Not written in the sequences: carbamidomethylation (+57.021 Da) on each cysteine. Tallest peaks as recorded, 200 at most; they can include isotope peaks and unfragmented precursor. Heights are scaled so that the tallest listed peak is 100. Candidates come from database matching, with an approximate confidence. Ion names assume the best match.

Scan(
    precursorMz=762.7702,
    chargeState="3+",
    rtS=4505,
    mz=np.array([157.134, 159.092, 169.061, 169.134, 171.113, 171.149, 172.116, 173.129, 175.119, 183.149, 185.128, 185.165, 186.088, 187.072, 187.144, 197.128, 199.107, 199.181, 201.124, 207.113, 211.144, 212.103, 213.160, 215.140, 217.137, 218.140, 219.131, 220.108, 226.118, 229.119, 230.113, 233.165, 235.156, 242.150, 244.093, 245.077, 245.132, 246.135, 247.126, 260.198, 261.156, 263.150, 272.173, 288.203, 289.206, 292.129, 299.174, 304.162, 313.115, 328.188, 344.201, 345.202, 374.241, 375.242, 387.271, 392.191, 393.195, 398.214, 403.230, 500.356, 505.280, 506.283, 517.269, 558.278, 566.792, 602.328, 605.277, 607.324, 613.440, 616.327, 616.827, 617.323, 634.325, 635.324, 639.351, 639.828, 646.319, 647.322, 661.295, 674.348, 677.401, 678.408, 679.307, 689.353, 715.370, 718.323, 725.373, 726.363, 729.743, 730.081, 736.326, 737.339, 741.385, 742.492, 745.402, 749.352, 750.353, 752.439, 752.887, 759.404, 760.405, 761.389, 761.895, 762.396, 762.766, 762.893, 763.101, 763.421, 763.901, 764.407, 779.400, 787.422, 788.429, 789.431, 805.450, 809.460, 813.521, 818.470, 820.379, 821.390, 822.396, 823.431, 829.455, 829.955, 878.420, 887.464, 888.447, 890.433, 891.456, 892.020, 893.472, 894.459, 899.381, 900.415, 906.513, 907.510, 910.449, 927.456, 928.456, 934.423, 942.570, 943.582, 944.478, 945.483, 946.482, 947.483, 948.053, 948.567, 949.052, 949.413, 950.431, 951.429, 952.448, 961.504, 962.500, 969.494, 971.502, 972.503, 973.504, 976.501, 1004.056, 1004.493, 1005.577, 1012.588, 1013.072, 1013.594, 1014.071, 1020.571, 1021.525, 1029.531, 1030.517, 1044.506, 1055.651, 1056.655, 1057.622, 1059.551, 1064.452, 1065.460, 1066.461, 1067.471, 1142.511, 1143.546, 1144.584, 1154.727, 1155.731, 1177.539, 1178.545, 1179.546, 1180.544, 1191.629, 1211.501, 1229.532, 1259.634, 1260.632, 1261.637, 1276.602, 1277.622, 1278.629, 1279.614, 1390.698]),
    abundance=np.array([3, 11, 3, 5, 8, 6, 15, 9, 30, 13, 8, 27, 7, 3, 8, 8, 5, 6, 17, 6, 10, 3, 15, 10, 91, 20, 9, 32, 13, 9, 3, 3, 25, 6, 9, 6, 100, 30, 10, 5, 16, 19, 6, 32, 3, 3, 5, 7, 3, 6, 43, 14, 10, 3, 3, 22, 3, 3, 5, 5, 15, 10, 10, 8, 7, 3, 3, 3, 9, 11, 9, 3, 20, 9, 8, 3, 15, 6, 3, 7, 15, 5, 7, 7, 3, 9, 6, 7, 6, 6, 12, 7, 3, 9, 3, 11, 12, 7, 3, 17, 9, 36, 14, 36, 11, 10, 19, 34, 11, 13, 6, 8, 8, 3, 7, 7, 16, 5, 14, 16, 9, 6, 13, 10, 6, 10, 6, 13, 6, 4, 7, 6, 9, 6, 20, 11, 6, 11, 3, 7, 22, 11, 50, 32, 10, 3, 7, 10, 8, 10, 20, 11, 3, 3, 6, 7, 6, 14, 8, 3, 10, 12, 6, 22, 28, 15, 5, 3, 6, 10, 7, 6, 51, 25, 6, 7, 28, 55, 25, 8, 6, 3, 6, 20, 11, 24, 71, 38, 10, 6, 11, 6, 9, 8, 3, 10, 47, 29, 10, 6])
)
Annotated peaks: y1 175.12; y2 288.20; y3 387.27; y4 500.36; y5 613.44; y6 742.49; y7 813.52; y8 942.57; y9 1055.65; y10 1154.73; y16^2 948.05; y17^2 1012.59; b2 263.15; b3 392.19; b4 505.28; b5 634.33; b7 890.43; b8 1004.49; b9^2 566.79; b10^2 616.33; y14-NH3^2 818.47; y17-NH3^2 1004.06; b9-NH3^2 558.28; b10-H2O^2 607.32; b13-NH3^2 764.41; a2 235.16; precursor^3 762.77; y2 13C 289.21; b3 13C 393.20; b4 13C 506.28; b10^2 13C 616.83; b5 13C 635.32; precursor^3 13C 763.10; y8 13C 943.58; y9 13C 1056.66; y10 13C 1155.73
Sequence: (+26.02)-VHELEQQNKVLEAELLVLR
Certainty: 0.85
Explained intensity: 21%
Backbone bonds with an ion: 16 of 18
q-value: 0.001
Neutral mass: 2285.289 Da
Residues the ladder does not order: V1-H2

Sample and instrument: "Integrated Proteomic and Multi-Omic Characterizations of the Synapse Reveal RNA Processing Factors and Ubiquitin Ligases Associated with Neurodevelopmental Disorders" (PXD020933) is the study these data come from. The study covers Homo sapiens and Mus musculus. The sample: strain: hiPSC-derived induced neurons; material: induced neurons; time: 3 weeks; extract: postsynaptic density fraction. Proteins were cut into peptides with trypsin. Tandem mass spectra were obtained on Q Exactive by means of HCD fragmentation.